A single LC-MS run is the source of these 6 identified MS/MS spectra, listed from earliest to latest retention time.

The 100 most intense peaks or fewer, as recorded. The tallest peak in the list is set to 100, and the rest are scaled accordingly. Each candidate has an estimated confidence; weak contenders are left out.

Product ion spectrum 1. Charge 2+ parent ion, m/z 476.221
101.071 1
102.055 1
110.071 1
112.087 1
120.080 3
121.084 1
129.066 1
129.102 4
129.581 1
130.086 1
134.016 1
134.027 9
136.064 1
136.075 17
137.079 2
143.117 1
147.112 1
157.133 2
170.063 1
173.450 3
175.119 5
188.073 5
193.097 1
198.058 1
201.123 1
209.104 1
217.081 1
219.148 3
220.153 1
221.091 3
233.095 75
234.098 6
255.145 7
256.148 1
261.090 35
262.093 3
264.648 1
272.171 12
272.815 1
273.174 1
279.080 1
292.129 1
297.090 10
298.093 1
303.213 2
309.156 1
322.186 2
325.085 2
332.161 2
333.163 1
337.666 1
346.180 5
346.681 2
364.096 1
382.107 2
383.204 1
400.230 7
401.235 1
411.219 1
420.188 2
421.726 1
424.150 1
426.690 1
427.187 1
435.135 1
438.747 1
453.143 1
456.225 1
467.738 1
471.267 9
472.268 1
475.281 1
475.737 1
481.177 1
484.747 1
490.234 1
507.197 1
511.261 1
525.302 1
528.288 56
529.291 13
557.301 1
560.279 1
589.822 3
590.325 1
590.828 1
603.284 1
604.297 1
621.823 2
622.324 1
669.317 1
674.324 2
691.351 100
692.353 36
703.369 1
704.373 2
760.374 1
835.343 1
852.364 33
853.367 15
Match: VC[+58.0055]YGAQPR
Match probability: 90%
Lower-ranked matches: none found
Fragment annotation: 101.071 is Q immonium, 112.087 is R-NH3 immonium, 129.066 is int GA, 136.075 is Y immonium, 137.079 is Y immonium isotope, 175.119 is y1, 193.097 is int YG-CO, 221.091 is int YG, 233.095 is a2, 234.098 is a2 isotope, 255.145 is y2-NH3, 256.148 is y2-NH3 isotope, 261.090 is b2, 262.093 is b2 isotope, 264.648 is y5 2+, 272.171 is y2, 273.174 is y2 isotope, 292.129 is int YGA, 297.090 is int C[+58.0055]Y-CO, 298.093 is int C[+58.0055]Y-CO isotope, 325.085 is int C[+58.0055]Y, 337.666 is y6-NH3 2+, 346.180 is y6 2+, 346.681 is y6 2+ isotope, 382.107 is int C[+58.0055]YG, 383.204 is y3-NH3, 400.230 is y3, 401.235 is y3 isotope, 420.188 is int YGAQ, 424.150 is b3, 426.690 is y7 2+, 453.143 is int C[+58.0055]YGA, 471.267 is y4, 472.268 is y4 isotope, 481.177 is b4, 511.261 is y5-NH3, 528.288 is y5, 529.291 is y5 isotope, 674.324 is y6-NH3, 691.351 is y6, 692.353 is y6 isotope, 835.343 is y7-NH3, 852.364 is y7, 853.367 is y7 isotope

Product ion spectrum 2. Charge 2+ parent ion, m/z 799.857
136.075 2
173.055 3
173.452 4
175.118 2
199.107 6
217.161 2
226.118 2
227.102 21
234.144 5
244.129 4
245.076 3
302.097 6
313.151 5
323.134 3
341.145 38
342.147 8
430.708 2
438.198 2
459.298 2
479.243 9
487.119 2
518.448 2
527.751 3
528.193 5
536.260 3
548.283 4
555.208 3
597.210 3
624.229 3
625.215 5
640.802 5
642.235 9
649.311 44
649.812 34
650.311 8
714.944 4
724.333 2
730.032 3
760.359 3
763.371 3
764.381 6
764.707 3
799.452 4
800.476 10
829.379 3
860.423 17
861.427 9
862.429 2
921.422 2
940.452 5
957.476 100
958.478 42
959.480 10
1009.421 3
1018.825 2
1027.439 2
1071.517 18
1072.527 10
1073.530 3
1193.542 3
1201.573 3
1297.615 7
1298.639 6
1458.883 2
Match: DGEPENPPTNWQSK
Match probability: 99%
Lower-ranked matches: none found
Intensity explained: 81%
Cleavages seen: 8 of 13
Fragment annotation: 173.055 is b2, 199.107 is int PT, 227.102 is int EP, 234.144 is y2, 302.097 is b3, 313.151 is int PTN, 323.134 is int PEN-H2O, 341.145 is int PEN, 342.147 is int PEN isotope, 438.198 is int PENP, 479.243 is y8 2+, 527.751 is y9-NH3 2+, 528.193 is b5, 536.260 is y9 2+, 548.283 is y4, 624.229 is b6-H2O, 640.802 is y11-NH3 2+, 642.235 is b6, 649.311 is y11 2+, 649.812 is y11 2+ isotope, 650.311 is y11 2+ 2nd isotope, 763.371 is y6, 860.423 is y7, 861.427 is y7 isotope, 862.429 is y7 2nd isotope, 940.452 is y8-NH3, 957.476 is y8, 958.478 is y8 isotope, 959.480 is y8 2nd isotope, 1071.517 is y9, 1072.527 is y9 isotope, 1073.530 is y9 2nd isotope, 1297.615 is y11

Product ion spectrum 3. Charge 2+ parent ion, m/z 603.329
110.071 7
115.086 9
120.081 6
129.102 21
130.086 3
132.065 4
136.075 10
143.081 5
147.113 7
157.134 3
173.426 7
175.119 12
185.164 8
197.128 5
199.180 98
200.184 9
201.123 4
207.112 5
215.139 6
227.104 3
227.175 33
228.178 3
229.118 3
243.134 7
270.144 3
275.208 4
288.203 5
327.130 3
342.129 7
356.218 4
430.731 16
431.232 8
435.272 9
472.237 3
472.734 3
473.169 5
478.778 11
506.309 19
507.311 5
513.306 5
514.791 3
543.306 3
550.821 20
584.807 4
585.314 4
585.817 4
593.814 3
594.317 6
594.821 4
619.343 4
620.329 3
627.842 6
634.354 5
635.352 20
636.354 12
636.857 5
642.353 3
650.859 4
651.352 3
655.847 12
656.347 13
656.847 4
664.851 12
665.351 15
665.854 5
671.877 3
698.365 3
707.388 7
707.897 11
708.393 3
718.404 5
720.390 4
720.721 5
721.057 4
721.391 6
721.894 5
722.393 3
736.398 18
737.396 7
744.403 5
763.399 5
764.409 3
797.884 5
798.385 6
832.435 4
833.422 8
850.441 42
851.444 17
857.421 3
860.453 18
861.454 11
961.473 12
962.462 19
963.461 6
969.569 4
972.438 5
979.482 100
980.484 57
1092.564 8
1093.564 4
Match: LIENTEAFIR
Match probability: 99%
Lower-ranked matches: none found
Intensity explained: 55%
Cleavages seen: 9 of 9
Fragment annotation: 120.081 is F immonium, 175.119 is y1, 199.180 is a2, 200.184 is a2 isotope, 215.139 is int IE-CO, 227.175 is b2, 228.178 is b2 isotope, 243.134 is int IE, 288.203 is y2, 356.218 is b3, 435.272 is y3, 506.309 is y4, 507.311 is y4 isotope, 635.352 is y5, 636.354 is y5 isotope, 736.398 is y6, 737.396 is y6 isotope, 832.435 is y7-H2O, 833.422 is y7-NH3, 850.441 is y7, 851.444 is y7 isotope, 961.473 is y8-H2O, 962.462 is y8-NH3, 963.461 is y8-NH3 isotope, 979.482 is y8, 980.484 is y8 isotope, 1092.564 is y9, 1093.564 is y9 isotope

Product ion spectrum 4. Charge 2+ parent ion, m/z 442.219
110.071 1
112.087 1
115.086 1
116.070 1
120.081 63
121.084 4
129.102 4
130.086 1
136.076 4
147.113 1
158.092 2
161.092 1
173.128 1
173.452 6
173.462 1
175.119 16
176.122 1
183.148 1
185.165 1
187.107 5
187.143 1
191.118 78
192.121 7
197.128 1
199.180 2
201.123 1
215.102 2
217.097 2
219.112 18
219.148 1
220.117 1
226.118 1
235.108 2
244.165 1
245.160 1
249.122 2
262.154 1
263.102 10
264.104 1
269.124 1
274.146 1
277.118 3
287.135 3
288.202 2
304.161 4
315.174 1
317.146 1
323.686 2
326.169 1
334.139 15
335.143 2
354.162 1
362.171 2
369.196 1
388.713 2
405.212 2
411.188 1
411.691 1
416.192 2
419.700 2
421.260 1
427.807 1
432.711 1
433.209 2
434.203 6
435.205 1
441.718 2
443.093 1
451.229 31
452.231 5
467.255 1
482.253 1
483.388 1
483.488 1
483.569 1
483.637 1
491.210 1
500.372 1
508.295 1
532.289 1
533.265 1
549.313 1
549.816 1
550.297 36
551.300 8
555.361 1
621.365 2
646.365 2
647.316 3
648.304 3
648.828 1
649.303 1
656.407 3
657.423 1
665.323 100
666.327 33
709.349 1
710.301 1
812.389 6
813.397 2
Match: AFDVFER
Match probability: 99%
Lower-ranked matches: none found
Intensity explained: 86%
Cleavages seen: 6 of 6
Fragment annotation: 112.087 is R-NH3 immonium, 120.081 is F immonium, 121.084 is F immonium isotope, 158.092 is y1-NH3, 175.119 is y1, 176.122 is y1 isotope, 187.107 is int DV-CO, 191.118 is a2, 192.121 is a2 isotope, 215.102 is int DV, 219.112 is b2, 220.117 is b2 isotope, 235.108 is int FD-CO, 249.122 is int FE-CO, 263.102 is int FD, 264.104 is int FD isotope, 277.118 is int FE, 287.135 is y2-NH3, 304.161 is y2, 334.139 is b3, 335.143 is b3 isotope, 362.171 is int FDV, 405.212 is a4, 433.209 is b4, 434.203 is y3-NH3, 435.205 is y3-NH3 isotope, 451.229 is y3, 452.231 is y3 isotope, 491.210 is int DVFE, 532.289 is y4-H2O, 550.297 is y4, 551.300 is y4 isotope, 647.316 is y5-H2O, 648.304 is y5-NH3, 649.303 is y5-NH3 isotope, 665.323 is y5, 666.327 is y5 isotope, 812.389 is y6, 813.397 is y6 isotope

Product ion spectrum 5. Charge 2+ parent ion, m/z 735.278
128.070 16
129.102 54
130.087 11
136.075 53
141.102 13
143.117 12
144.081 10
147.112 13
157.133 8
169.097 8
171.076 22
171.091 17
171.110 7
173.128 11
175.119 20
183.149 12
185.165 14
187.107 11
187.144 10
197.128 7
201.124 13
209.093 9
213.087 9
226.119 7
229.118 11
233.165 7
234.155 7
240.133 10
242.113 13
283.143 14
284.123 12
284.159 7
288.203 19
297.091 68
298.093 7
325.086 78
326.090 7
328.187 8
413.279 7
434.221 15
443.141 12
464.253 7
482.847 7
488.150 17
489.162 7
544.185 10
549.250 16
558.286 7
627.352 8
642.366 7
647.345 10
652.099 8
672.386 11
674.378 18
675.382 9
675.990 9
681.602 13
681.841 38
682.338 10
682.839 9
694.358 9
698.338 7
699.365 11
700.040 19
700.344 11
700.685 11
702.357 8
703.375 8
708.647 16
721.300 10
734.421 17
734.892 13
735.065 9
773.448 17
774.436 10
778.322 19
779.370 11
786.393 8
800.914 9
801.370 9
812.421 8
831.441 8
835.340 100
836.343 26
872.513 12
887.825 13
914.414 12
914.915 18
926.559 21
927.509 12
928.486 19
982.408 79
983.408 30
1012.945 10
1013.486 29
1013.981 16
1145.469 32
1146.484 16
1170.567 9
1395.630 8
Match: C[+58.0055]YYFGGGDDGAMR
Match probability: 90%
Lower-ranked matches: none found
Fragment annotation: 136.075 is Y immonium, 175.119 is y1, 297.091 is a2, 298.093 is a2 isotope, 325.086 is b2, 326.090 is b2 isotope, 434.221 is y4, 488.150 is b3, 549.250 is y5, 721.300 is y7, 778.322 is y8, 835.340 is y9, 836.343 is y9 isotope, 982.408 is y10, 983.408 is y10 isotope, 1145.469 is y11

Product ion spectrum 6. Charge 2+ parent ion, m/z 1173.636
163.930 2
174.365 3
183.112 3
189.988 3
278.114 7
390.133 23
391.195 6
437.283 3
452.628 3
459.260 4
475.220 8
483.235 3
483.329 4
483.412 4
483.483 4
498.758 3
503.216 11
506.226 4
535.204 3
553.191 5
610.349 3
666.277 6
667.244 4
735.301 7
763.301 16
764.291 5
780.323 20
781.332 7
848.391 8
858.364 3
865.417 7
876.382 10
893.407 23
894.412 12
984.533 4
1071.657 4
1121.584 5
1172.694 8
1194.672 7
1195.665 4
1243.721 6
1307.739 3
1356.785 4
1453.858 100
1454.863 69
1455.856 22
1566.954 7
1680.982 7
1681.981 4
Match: LC[+58.0055]DIYNIPLATNLASAELLIK
Match probability: 90%
Lower-ranked matches: none found
Fragment annotation: 278.114 is int YN, 390.133 is b3, 391.195 is int IYN, 475.220 is a4, 503.216 is b4, 506.226 is int DIYN, 553.191 is int C[+58.0055]DIY, 666.277 is b5, 763.301 is b6-NH3, 780.323 is b6, 781.332 is b6 isotope, 876.382 is b7-NH3, 893.407 is b7, 894.412 is b7 isotope, 1243.721 is y12, 1453.858 is y14, 1454.863 is y14 isotope, 1455.856 is y14 2nd isotope, 1566.954 is y15, 1680.982 is y16, 1681.981 is y16 isotope

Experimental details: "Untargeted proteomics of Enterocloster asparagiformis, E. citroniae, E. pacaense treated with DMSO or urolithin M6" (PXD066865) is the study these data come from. Recorded for this sample: material: cell lysate; treatment: vehicle (DMSO); time: 4 h. Digestion enzyme: trypsin. Acquired on Orbitrap Fusion.